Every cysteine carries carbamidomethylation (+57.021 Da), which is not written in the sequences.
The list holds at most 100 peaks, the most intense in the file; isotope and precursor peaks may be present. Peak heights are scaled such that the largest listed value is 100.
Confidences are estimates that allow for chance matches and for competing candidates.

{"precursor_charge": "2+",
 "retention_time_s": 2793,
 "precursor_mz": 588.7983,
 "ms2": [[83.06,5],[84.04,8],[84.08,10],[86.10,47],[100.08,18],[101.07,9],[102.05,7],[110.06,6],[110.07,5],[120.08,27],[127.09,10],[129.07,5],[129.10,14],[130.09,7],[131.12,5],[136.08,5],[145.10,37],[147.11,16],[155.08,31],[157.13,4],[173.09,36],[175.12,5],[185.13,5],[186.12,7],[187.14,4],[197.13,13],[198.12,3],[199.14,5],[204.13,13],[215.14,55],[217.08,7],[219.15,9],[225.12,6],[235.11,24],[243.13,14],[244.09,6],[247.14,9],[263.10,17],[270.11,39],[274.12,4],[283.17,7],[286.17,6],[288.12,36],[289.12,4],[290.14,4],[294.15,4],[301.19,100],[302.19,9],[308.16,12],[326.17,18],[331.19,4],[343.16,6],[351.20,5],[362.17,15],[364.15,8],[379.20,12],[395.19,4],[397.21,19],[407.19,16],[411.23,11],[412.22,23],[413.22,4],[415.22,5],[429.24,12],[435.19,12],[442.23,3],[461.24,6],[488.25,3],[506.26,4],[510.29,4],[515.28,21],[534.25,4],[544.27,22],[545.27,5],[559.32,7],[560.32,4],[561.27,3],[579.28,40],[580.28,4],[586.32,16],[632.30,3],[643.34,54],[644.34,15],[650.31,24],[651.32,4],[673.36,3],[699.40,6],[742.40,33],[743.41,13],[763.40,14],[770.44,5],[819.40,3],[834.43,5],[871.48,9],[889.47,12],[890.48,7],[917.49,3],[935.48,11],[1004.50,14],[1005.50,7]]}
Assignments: immonium Q-NH3 84.04, immonium K-NH3 84.08, immonium Q 101.07, immonium F 120.08, y1-H2O 129.10, y1-NH3 130.09, a2 145.10, y1 147.11, b2-H2O 155.08, b2 173.09, y2-H2O 186.12, internal VV 199.14, y2 204.13, internal TD 217.08, internal FV-CO 219.15, internal DF-CO 235.11, internal DQ 244.09, internal FV 247.14, internal DF 263.10, b3-H2O 270.11, y3-H2O 283.17, b3 288.12, b3 iso1 289.12, y3 301.19, y3 iso1 302.19, internal VDQ 343.16, internal DFV 362.17, internal TDF 364.15, a4 407.19, y4-H2O 411.23, y4-NH3 412.22, y4-NH3 iso1 413.22, y4 429.24, b4 435.19, internal VVDQ 442.23, internal DFVV 461.24, a5 506.26, b5 534.25, y5 544.27, y5 iso1 545.27, y6 643.34, y6 iso1 644.34, y7 742.40, y7 iso1 743.41, y8 889.47, y8 iso1 890.48, y9 1004.50, y9 iso1 1005.50
Interpretation: ATDFVVDQPGK
How sure: near certain
Alternative assignments: none found
Precursor mass error: -0.2 ppm | Share of listed intensity explained: 61% | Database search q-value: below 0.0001
Likely co-fragmented peptide: EITALAPSTM(ox)K (2+), giving b2 243.13, y2 294.15, y3 395.19, b4 415.22, y5 579.28, y6 650.31, y7 763.40, y8 834.43, y9 935.48

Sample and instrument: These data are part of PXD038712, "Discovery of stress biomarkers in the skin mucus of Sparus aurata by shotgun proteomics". The sample was obtained from Sparus aurata. The sample: material: skin mucus; treatment: hypoxia. Digestion was done with trypsin. The measurements were made on Q Exactive.